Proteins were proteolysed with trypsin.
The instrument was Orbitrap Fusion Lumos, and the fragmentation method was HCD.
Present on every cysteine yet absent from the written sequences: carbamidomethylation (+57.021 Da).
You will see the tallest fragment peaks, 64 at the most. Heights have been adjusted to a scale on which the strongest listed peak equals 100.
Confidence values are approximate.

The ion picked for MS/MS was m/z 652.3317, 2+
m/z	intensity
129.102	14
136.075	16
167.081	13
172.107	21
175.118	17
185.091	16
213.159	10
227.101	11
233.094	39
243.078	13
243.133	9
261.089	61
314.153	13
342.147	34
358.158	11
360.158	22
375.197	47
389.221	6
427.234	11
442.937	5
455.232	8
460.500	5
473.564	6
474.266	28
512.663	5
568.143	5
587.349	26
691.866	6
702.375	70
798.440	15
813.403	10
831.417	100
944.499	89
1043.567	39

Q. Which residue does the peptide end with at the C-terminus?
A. The residue is arginine (R).

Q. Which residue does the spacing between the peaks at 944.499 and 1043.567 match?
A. Observed difference: 99.068. Matching residue: valine (V). Residue mass: 99.068.

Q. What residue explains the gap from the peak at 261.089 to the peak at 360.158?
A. The step is 99.069; valine (V) has residue mass 99.068 and matches it.

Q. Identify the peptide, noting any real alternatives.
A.
#1 EMVLEDLVAER	confident, 99%

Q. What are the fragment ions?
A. 175.118 -> y1 +R, 375.197 -> y3 +AE, 474.266 -> y4 +V, 587.349 -> y5 +L, 702.375 -> y6 +D, 831.417 -> y7 +E, 944.499 -> y8 +L, 1043.567 -> y9 +V, 261.089 -> b2 +EM, 360.158 -> b3 +V, 813.403 -> y7-18, 243.078 -> b2-18, 342.147 -> b3-18, 455.232 -> b4-18, 233.094 -> a2, 213.159 -> int. VL, 243.133 -> int. LE, 358.158 -> int. LED

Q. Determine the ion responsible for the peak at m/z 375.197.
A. Peak at m/z 375.197, assigned y3: the last 3 residues (AER), charge 1+.